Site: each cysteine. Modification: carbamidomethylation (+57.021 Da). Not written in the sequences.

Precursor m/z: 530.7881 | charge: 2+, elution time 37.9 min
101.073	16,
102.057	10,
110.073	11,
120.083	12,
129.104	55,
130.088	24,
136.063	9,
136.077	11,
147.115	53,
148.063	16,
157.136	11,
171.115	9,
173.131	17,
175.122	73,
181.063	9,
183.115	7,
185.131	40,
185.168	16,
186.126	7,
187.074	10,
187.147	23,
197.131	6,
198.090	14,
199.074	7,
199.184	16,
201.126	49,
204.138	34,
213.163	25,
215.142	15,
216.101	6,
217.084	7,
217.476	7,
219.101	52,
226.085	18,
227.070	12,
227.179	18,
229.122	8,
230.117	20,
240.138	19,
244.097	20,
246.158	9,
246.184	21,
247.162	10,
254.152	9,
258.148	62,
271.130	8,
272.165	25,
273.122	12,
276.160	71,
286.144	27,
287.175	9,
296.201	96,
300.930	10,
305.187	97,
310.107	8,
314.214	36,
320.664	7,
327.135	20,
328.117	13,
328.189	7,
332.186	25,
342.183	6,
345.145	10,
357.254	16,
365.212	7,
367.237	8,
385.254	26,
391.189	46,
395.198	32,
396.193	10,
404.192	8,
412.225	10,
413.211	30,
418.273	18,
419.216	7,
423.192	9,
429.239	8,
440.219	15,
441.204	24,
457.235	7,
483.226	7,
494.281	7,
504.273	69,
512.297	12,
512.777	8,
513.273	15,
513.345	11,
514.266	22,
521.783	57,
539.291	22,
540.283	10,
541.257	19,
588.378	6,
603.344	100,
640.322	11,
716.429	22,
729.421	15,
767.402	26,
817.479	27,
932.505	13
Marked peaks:
a1 101.073
Imm-E 102.057
y1-H2O 129.104
y1-NH3 130.088
y1 147.115
a2 216.101
b2-H2O 226.085
b2-NH3 227.070
b2 244.097
y2-H2O 258.148
y2 276.160
internal-TIV-H2O 296.201
internal-TIV 314.214
b3-H2O 327.135
b3-NH3 328.117
internal-VLD 328.189
b3 345.145
y3 391.189
internal-DTIV 429.239
b4-H2O 440.219
b4-NH3 441.204
internal-VLDE 457.235
y4 504.273
precursor-H2O 2+ 521.783
b5-H2O 539.291
y5 603.344
y6 716.429
b7-H2O 767.402
y7 817.479
y8 932.505
Proposed peptides:
* QDTIVLDEK [99%]
Elemental formula: C45H77N11O18
Matched intensity: 45%
Bond coverage: 8 of 8
Protein: TIGR03943 family protein (ycgQ, A0A1D2K3B0)
Protein positions: 164-172
Observed mass: 1059.562 Da
Residues the ladder does not order: none

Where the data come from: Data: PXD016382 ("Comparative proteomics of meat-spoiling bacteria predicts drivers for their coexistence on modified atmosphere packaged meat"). Sample details: material: bacterial cells; medium: meat simulation medium; time: exponential growth phase. Proteins were subjected to digestion with trypsin. Precursors were fragmented using HCD; instrument: Q Exactive HF-X.